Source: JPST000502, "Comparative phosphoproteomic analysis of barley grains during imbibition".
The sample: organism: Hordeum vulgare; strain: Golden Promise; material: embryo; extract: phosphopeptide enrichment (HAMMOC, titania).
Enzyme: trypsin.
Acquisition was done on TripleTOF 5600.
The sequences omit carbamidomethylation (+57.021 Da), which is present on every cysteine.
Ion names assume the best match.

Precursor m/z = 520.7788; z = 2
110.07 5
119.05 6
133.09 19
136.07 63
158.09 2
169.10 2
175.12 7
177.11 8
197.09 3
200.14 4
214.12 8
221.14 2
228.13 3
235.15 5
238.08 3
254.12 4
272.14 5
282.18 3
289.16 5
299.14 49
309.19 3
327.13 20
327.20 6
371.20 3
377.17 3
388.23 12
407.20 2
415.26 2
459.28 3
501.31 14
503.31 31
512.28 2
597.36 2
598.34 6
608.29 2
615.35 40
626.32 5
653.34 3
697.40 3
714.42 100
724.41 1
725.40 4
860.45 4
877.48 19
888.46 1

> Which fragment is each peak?
175.12: y1 | 289.16: y2 | 388.23: y3 | 501.31: y4 | 615.35: y5 | 714.42: y6 | 877.48: y7 | 327.13: b2 | 158.09: y1-NH3 | 272.14: y2-NH3 | 371.20: y3-NH3 | 697.40: y6-NH3 | 299.14: a2 | 200.14: internal NL-CO | 214.12: internal VN | 228.13: internal NL | 136.07: imm Y

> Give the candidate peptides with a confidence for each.
YYVNLVNR
Match probability: 99%